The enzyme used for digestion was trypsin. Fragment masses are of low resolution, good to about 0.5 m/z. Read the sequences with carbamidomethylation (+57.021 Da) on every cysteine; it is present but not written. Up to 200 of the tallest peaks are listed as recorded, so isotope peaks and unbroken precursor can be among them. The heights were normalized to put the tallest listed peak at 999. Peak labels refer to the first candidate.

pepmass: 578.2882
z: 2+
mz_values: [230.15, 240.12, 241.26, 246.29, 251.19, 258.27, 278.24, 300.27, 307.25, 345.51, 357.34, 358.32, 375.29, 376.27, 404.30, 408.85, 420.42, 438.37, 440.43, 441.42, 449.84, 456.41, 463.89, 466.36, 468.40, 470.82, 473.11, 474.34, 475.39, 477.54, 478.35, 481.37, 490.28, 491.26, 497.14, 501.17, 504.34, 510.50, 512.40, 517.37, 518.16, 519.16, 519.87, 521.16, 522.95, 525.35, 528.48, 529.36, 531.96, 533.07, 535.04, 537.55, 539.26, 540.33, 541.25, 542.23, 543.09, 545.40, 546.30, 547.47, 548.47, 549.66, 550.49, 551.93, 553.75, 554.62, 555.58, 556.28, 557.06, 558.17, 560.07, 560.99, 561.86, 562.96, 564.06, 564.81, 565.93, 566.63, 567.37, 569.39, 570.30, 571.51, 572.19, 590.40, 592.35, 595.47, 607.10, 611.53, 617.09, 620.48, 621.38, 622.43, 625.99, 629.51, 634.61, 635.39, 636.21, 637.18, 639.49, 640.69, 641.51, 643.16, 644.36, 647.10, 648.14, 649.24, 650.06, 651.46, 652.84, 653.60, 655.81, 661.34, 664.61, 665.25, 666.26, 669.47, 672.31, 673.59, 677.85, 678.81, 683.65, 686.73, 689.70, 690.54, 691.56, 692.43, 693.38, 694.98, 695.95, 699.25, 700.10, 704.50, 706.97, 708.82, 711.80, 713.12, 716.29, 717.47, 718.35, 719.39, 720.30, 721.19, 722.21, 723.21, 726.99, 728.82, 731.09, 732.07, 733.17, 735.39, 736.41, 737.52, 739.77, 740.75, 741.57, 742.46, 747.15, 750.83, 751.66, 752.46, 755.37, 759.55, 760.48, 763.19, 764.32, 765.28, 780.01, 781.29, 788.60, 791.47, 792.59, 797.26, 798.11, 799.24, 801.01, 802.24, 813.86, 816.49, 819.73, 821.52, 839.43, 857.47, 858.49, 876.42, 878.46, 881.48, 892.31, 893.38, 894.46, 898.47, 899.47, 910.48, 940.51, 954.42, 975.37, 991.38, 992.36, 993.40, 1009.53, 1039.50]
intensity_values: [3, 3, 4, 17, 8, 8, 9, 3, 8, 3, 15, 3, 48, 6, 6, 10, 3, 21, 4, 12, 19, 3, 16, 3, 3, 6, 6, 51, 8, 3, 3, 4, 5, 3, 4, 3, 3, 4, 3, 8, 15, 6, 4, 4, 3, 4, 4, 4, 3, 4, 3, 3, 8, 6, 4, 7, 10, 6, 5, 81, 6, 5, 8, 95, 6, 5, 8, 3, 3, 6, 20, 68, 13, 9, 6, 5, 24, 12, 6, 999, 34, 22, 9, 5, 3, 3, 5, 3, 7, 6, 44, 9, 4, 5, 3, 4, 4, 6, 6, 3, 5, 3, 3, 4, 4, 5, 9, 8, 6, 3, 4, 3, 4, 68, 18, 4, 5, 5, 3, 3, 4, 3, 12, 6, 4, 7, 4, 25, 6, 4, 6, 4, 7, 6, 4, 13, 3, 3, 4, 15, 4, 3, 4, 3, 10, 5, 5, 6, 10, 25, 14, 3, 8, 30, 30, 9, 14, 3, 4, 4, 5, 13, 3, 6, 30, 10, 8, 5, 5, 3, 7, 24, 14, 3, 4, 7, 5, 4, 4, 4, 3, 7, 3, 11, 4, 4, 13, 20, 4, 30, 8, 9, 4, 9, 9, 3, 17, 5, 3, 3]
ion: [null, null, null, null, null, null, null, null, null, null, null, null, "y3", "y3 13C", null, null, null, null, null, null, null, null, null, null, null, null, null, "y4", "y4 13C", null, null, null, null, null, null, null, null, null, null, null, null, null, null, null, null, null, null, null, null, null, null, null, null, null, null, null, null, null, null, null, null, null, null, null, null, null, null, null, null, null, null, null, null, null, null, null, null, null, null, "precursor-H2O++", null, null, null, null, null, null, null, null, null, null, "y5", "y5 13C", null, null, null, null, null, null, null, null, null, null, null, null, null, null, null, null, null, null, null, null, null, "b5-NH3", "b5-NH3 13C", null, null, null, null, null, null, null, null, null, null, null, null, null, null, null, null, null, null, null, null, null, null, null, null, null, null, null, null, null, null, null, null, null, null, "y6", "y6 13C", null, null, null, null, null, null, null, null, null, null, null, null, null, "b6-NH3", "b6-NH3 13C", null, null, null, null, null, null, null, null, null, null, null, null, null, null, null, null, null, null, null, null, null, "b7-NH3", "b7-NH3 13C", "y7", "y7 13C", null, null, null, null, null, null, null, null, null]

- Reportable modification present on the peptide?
  No, none.

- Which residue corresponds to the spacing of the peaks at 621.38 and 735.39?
  Taking the difference yields 114.01, in agreement with asparagine (N), residue mass 114.04.

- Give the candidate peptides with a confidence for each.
  QEYNFVEVK (confidence 0.99)

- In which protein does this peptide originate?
  Calcium uniporter protein (CGI_10005386, K1QGP7), residues 265 to 273 (other genes whose proteins hold it: 1).

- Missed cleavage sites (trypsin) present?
  None.